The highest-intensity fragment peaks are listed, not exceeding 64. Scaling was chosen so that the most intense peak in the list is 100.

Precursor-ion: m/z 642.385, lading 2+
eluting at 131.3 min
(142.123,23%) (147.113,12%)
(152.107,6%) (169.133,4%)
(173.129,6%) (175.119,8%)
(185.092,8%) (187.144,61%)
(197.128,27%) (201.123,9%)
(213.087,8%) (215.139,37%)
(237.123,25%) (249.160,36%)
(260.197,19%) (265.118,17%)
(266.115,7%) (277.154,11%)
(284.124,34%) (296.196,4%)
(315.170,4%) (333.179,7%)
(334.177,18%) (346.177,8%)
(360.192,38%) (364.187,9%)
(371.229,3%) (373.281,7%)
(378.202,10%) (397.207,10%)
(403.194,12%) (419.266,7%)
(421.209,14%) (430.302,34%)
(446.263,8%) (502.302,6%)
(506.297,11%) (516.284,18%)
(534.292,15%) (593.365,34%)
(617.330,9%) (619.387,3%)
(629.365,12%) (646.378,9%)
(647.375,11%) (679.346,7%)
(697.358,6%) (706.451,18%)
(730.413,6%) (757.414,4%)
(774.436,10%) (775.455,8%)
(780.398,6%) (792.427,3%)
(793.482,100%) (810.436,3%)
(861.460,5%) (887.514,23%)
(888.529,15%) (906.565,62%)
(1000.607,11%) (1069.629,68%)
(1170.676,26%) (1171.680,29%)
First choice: ITYLSLYGLLK [almost certain, 99%]
Modifications: none | Theoretical neutral mass: 1282.7537 Da | Share of listed intensity explained: 67% | Bond coverage: 10 of 10
Annotated peaks:
y1 147.113
y2 260.197
y3 373.281
y4 430.302
y5 593.365
y6 706.451
y7 793.482
y8 906.565
y9 1069.629
y10 1170.676
b2 215.139
b3 378.202
b2-H2O 197.128
b3-H2O 360.192
a2 187.144
internal-LS-CO 173.129
internal-LS 201.123
internal-TY-CO 237.123
internal-YL-CO 249.160
internal-TY 265.118
internal-YL 277.154
internal-LYG 334.177
internal-YLS-H2O 346.177
internal-YLS 364.187
internal-SLYG 421.209
y10 isotope 1171.680
Probably co-isolated: DPALIQSLLGEK/2 at m/z 642.36, with b2 213.087, b3 284.124, y3 333.179, b4 397.207, y4 446.263, y6 646.378, y7 774.436, y8 887.514, y9 1000.607

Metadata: Recorded for this sample: organism: Bdellovibrio bacteriovorus; material: cells; extract: whole cell extract; method: Q Exactive, HCD, 120 min gradient. Cleaved with trypsin. These are HCD spectra.